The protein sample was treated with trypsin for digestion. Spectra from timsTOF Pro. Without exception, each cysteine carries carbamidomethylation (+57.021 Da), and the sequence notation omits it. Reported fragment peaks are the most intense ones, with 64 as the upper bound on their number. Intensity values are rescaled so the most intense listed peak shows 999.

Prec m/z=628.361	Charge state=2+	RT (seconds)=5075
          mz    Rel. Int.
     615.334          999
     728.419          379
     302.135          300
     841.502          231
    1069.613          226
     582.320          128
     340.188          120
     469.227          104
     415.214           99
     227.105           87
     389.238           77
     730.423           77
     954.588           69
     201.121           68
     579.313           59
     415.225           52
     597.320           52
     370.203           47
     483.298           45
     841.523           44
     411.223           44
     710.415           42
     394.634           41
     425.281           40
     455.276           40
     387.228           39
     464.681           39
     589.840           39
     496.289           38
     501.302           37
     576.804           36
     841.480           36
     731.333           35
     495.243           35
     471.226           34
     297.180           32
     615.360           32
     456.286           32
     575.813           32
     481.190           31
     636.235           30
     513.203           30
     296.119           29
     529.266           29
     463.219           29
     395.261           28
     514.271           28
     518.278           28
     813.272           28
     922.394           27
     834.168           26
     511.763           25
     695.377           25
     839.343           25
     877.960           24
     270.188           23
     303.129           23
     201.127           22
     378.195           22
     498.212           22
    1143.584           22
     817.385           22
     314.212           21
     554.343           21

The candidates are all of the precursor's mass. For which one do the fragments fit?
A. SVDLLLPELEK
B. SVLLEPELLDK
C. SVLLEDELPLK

A, peptide SVDLLLPELEK. Matched b and y ions: 9 for A, 1 for B and 1 for C.

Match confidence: very high
Fragment assignments: 389.238 -> y3 | 518.278 -> y4 | 615.334 -> y5 | 728.419 -> y6 | 841.502 -> y7 | 954.588 -> y8 | 1069.613 -> y9 | 302.135 -> b3 | 415.214 -> b4 | 597.320 -> y5-H2O | 710.415 -> y6-H2O | 340.188 -> int LPE | 469.227 -> int PELE